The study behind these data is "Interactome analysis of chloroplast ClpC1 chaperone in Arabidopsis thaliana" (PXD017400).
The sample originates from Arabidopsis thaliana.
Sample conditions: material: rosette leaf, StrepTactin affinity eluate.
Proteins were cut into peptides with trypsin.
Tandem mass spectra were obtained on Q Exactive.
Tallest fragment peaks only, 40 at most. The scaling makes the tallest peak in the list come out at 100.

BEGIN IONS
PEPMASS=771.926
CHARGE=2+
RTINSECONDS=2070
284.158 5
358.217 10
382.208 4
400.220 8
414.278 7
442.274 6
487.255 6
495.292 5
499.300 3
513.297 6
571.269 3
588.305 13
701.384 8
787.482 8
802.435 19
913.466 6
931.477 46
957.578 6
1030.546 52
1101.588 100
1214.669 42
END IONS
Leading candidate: GSALLAVETLTENPK (99%)
PTMs: none | Intensity explained: 89%
Identified fragments:
* 358.22 = y3
* 442.27 = b5
* 487.26 = y4
* 495.29 = b6-H2O
* 513.30 = b6
* 571.27 = y5-NH3
* 588.31 = y5
* 701.38 = y6
* 802.44 = y7
* 913.47 = y8-H2O
* 931.48 = y8
* 1030.55 = y9
* 1101.59 = y10
* 1214.67 = y11